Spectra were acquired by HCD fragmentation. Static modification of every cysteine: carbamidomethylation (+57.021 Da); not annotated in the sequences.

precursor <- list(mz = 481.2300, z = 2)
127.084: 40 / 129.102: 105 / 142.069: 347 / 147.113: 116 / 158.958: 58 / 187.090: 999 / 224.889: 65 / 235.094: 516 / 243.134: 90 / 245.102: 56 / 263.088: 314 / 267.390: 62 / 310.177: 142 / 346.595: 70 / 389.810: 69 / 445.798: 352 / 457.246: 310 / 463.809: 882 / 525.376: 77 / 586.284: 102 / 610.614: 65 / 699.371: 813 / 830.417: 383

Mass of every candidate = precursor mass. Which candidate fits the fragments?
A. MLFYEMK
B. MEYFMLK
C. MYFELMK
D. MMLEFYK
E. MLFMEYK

(D)
b and y ion matches: 2 for A, 2 for B, 2 for C, 7 for D and 3 for E.

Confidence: secure
Ions assigned: {"y1": 147.11, "y2": 310.18, "y3": 457.25, "y4": 586.28, "y5": 699.37, "y6": 830.42, "b2": 263.09, "y1-H2O": 129.10, "a2": 235.09, "internal LE": 243.13}